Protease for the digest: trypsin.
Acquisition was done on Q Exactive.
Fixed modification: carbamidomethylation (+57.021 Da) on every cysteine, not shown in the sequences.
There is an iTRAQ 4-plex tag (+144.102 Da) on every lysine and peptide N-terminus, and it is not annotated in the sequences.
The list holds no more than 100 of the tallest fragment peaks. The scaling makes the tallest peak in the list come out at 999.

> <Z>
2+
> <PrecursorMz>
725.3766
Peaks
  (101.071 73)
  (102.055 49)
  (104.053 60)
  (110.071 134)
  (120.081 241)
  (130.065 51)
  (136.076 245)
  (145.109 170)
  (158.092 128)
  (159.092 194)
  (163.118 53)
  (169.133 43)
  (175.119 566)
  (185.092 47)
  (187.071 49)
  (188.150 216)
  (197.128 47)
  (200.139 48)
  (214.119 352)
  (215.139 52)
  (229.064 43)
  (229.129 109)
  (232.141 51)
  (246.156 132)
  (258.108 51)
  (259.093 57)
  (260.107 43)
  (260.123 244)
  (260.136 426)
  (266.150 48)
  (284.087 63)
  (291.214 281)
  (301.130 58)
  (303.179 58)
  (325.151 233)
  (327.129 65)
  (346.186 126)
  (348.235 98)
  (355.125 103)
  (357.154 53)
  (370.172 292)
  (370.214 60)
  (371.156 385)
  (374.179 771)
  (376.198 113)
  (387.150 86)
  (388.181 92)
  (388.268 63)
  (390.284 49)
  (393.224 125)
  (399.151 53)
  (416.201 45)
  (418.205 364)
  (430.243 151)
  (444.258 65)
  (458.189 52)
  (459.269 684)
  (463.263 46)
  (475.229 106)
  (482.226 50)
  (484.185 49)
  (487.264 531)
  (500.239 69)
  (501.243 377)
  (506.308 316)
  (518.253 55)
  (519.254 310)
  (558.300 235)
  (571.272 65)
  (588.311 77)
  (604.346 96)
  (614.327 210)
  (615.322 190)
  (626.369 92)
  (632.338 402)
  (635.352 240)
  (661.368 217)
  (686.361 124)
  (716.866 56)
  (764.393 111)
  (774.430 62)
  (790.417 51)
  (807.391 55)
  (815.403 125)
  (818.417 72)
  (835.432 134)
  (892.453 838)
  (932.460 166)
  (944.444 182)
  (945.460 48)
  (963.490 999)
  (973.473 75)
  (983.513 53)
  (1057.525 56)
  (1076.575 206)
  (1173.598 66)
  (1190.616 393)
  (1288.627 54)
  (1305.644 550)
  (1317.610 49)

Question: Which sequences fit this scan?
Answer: N[Deamidated]NLAGAEELFAR (very high, 99%)

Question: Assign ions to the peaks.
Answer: imm(E) = 102.055, imm(F) = 120.081, whole tag = 145.109, y1-NH3 = 158.092, y1 = 175.119, y2-NH3 = 229.129, a1 = 232.141, y2 = 246.156, int GAE = 258.108, int EE = 259.093, b1 = 260.136, a2 = 346.186, b2-NH3 = 357.154, b2 = 374.179, y3-NH3 = 376.198, int GAEE = 387.150, y3 = 393.224, a3 = 459.269, b3 = 487.264, y4 = 506.308, b4 = 558.300, b5 = 615.322, y5 = 635.352, b6 = 686.361, prec-NH3++ = 716.866, y6 = 764.393, b7 = 815.403, y7 = 835.432, y8 = 892.453, b8 = 944.444, y9 = 963.490, b9 = 1057.525, y10 = 1076.575, y11-NH3 = 1173.598, y11 = 1190.616

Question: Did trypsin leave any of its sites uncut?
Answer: It has none.

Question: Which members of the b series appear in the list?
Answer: b1, b2, b3, b4, b5, b6, b7, b8 and b9.

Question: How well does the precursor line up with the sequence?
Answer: Since the calculated m/z is 725.3763, the error works out to +0.3 ppm.

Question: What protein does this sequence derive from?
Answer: Clathrin heavy chain 1 (Cltc, Q68FD5), residues 355 to 366; number of other genes with the same peptide: 1.